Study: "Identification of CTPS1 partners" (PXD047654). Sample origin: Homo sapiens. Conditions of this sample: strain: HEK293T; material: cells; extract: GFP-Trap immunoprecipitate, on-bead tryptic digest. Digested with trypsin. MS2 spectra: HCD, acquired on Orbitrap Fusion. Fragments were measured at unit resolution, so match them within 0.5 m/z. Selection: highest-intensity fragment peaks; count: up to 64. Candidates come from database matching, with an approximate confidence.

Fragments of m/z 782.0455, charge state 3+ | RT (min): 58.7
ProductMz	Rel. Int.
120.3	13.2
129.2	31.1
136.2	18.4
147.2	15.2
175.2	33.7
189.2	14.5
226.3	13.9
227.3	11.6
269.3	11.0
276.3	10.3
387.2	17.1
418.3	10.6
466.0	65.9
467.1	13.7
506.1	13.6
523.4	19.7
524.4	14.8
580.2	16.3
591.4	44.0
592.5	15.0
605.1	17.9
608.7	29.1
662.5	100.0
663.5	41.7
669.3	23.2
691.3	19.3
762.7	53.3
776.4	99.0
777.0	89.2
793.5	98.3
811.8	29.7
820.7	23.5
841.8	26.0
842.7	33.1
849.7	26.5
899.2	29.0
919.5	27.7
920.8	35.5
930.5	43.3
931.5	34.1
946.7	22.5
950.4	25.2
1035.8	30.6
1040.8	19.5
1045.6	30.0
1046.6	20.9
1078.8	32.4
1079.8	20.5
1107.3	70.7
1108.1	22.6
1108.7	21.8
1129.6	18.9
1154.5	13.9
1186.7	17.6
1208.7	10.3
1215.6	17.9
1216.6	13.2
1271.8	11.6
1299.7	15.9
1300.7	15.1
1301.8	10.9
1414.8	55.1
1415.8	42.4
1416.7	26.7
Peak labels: y1 +R at 175.2, y5 at 591.4, y6 +A at 662.5, y7 +M at 793.5, y8 +H at 930.5, y8^2+ at 466.0, y9 +D at 1045.6, y9^2+ at 523.4, y11 +GL at 1215.6, y17^2+ at 950.4, y20^2+ +SGI at 1078.8, y21^2+ +G at 1107.3, b2 +MG at 189.2, b3 +S at 276.3, b9 at 919.5, b11 +PL at 1129.6, b12 +G at 1186.7, b13 +L at 1299.7, b14 +D at 1414.8, b16^2+ +HM at 841.8, b18^2+ +AS at 920.8, a5 at 418.3, y11^2+ or b18-H2O^3+ at 608.7, y5 13C at 592.5, y6 13C at 663.5, y9 13C at 1046.6, y11 13C at 1216.6, b13 13C at 1300.7, b14 13C at 1415.8
Candidate peptides:
1. MGSGIERMGPLGLDHMASSIER | 99%
Formula: C96H162N30O32S3 | Error: +0.6 ppm | Matched intensity: 53% | Bond coverage: 14 of 21 | Protein's organism: Homo sapiens | Measured neutral mass: 2343.115 Da